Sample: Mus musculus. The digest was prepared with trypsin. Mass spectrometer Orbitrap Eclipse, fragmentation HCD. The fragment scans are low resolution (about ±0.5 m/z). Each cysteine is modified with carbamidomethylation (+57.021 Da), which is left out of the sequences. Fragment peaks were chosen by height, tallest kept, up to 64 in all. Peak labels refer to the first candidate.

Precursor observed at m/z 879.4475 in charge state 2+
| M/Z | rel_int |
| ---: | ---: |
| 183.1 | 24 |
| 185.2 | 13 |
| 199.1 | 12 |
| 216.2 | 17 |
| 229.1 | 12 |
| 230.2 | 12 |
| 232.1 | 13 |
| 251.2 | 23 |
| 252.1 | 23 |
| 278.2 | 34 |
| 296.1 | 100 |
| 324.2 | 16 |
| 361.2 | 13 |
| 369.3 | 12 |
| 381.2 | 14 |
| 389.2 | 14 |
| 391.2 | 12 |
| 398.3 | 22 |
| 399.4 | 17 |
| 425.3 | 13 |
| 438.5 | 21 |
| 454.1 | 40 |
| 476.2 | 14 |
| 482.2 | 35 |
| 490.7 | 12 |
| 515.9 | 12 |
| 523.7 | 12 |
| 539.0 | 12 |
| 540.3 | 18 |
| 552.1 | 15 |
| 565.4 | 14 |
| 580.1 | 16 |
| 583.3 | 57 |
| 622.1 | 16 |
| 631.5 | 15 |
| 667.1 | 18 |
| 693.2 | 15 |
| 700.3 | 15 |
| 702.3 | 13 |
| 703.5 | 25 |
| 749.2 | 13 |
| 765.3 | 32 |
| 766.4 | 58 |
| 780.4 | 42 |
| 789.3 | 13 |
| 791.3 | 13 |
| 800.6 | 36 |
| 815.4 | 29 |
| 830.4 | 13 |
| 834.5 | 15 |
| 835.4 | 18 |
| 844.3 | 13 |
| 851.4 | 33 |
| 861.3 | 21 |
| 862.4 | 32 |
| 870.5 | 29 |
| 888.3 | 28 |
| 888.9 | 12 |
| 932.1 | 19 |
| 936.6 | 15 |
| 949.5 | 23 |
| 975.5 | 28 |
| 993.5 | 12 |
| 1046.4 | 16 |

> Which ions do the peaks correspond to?
361.2: y3 +LTK
476.2: y4 +D
765.3: y7 +AAF
949.5: y9 +AL
800.6: y14 2+
296.1: b3 +SAH
482.2: b4 +W
583.3: b5 +T
993.5: b9
278.2: b3-H2O
791.3: b7-H2O
862.4: b8-H2O
975.5: b9-H2O
870.5: precursor-H2O 2+

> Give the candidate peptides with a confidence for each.
SAHWTPEALAAFDLTK
Confidence in the match: very strong, 99%

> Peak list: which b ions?
b3, b4, b5 and b9.

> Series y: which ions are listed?
y3, y4, y7, y9 and y14.

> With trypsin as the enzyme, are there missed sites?
Zero.

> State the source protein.
BRO1 domain-containing protein BROX (Brox, Q8K2Q7), residues 362 to 377.